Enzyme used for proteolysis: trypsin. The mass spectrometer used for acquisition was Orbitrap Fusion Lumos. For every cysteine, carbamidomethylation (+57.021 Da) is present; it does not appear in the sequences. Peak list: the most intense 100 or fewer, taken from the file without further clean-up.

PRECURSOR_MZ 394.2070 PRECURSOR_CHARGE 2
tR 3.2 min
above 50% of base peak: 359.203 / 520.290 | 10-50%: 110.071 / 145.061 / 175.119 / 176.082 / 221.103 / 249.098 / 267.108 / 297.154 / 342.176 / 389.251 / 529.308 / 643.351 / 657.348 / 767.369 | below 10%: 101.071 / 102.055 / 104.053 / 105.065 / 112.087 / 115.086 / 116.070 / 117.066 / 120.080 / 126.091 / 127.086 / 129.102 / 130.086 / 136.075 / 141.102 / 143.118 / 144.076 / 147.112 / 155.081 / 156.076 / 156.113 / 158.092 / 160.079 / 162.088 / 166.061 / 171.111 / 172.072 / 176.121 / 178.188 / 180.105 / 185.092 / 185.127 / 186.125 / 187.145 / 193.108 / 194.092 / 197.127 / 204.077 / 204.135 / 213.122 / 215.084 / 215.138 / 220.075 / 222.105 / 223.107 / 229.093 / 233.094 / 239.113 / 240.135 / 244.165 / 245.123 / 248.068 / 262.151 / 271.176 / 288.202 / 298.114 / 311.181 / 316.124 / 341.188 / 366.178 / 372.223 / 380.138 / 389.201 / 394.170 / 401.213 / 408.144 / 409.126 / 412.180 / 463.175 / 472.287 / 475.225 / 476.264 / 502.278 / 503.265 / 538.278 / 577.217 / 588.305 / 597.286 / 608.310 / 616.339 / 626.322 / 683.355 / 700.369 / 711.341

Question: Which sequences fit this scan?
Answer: SGNGIPSR, 0.99

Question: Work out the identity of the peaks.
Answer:
ion	m/z
immonium R-NH3	112.09
a(2)+	117.07
b(2)+	145.06
y(1)-NH3+	158.09
y(1)+	175.12
y(1)+ iso1	176.12
int GNG	229.09
y(2)-NH3+	245.12
y(2)+	262.15
b(4)-H2O+	298.11
b(4)+	316.12
y(3)-NH3+	342.18
y(3)+	359.20
b(5)-NH3+	412.18
y(4)+	472.29
y(5)+	529.31
y(6)-NH3+	626.32
y(6)+	643.35
y(7)+	700.37

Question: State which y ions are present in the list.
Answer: y1, y2, y3, y4, y5, y6 and y7.

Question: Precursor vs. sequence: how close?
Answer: The calculated m/z equals 394.2065; accordingly, the error equals +1.3 ppm.

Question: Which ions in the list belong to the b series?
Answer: b2 and b4.